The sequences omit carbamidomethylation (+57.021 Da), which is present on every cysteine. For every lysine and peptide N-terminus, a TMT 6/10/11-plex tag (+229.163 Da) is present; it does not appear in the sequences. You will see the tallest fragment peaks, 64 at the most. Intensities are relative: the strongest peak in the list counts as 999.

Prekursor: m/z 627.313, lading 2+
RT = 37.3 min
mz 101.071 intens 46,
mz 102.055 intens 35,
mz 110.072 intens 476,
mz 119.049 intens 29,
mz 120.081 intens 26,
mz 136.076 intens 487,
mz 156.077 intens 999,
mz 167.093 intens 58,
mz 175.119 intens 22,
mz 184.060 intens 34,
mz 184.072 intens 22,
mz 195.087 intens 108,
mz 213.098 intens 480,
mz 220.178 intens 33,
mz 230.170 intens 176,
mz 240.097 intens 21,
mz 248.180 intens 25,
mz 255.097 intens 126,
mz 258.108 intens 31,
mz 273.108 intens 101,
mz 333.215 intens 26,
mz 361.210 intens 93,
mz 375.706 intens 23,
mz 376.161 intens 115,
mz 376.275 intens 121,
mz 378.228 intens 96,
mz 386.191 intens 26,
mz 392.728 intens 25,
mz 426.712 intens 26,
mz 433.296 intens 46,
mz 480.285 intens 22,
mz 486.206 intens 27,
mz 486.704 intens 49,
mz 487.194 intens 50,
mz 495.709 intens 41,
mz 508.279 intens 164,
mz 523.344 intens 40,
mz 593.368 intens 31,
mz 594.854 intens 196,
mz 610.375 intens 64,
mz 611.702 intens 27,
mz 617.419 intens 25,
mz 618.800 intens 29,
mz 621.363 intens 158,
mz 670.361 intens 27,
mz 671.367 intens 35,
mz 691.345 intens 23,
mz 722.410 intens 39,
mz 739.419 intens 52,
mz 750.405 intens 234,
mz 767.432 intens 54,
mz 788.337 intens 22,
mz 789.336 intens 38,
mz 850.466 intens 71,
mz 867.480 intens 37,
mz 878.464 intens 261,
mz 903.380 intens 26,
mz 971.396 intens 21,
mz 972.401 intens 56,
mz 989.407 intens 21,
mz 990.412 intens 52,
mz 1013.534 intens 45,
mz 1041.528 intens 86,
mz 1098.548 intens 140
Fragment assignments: 156.077 = y1 +H | 213.098 = y2 +G | 376.161 = y3 +Y | 361.210 = b1 +M | 508.279 = b2 +F | 621.363 = b3 +L | 750.405 = b4 +E | 878.464 = b5 +Q | 1041.528 = b6 +Y | 1098.548 = b7 +G | 195.087 = y2-18 | 486.206 = y4-18 | 487.194 = y4-17 | 333.215 = a1 | 480.285 = a2 | 593.368 = a3 | 722.410 = a4 | 850.466 = a5 | 1013.534 = a6 | 618.800 = precursor-17^2 | 240.097 = int EQ-18 | 258.108 = int EQ | 101.071 = Imm-Q | 102.055 = Imm-E | 110.072 = Imm-H | 120.081 = Imm-F | 136.076 = Imm-Y | 230.170 = tag ion
Candidates, best first:
1. MFLEQYGH (confidence 99%)
PTMs: only the fixed ones | Molecular formula: C55[13C]4H85N12[15N]O15S | Intensity explained: 72% | Backbone bonds with an ion: 7 of 7 | Precursor neutral mass: 1252.611 Da

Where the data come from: Sample source (organism): Oceanidesulfovibrio marinus. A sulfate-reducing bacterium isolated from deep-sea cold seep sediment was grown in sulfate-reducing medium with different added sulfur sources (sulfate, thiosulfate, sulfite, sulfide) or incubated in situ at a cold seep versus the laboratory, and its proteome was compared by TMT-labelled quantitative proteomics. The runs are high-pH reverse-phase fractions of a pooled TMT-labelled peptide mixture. Cells lysed by sonication in 8 M urea; reduced, alkylated, trypsin digested; TMT labelled, pooled; high-pH reverse-phase fractionation; nanoLC-MS/MS on Q Exactive Plus, NSI positive mode, data-dependent acquisition. Sample conditions: run type: fraction series; strain: CS1; material: cells. Protease: trypsin. Measured on Q Exactive Plus (HCD).